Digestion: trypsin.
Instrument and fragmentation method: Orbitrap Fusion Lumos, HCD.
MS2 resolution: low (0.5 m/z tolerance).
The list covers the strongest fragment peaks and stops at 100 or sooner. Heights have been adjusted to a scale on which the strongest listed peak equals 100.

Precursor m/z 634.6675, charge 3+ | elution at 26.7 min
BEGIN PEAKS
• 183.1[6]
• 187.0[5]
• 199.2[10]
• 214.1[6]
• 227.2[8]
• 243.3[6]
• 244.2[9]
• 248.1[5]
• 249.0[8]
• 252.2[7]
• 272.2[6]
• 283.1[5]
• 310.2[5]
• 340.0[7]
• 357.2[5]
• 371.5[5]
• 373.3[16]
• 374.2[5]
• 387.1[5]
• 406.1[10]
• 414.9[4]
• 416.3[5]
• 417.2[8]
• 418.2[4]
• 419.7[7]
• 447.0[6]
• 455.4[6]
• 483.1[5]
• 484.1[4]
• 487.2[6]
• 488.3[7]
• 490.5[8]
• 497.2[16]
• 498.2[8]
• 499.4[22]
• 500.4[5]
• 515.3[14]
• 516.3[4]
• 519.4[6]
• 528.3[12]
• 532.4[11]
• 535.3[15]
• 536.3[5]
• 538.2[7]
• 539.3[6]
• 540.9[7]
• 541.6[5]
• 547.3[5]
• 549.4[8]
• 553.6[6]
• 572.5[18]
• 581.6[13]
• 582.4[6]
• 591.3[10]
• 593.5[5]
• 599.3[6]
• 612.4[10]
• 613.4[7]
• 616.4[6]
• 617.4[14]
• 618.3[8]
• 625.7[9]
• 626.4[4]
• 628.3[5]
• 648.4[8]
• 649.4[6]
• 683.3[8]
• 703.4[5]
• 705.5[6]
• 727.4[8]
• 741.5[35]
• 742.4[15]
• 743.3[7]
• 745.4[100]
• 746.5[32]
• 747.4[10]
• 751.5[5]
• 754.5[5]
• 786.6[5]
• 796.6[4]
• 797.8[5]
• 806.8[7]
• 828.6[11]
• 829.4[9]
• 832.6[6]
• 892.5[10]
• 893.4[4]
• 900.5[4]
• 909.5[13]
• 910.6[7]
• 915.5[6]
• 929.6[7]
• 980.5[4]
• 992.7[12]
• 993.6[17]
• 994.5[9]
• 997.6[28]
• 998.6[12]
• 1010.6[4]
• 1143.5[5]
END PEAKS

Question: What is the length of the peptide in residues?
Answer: Peptide length = 18 residues.

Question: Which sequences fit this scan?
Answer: ILKGEAEPATM[Oxidation]PIESATK
Reliability: almost certain
Runners-up: none close

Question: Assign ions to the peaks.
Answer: 199.2 is a2; 227.2 is b2; 248.1 is y2; 373.3 is y7^2+; 406.1 is y4; 497.2 is y9^2+; 535.3 is y5; 536.3 is y5 13C; 572.5 is y11-18^2+; 581.6 is y11^2+; 612.4 is b6; 648.4 is y6; 741.5 is b7; 742.4 is b7 13C; 745.4 is y7; 746.5 is y7 13C; 892.5 is y8; 893.4 is y8 13C; 909.5 is b9; 910.6 is b9 13C; 993.6 is y9; 994.5 is y9 13C; 1010.6 is b10

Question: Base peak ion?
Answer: The ion observed at m/z 745.4 is y7. It represents the last 7 residues (PIESATK), charge 1+.

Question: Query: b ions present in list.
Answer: b2, b6, b7, b9 and b10.

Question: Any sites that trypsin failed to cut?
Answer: missed=1; after K3.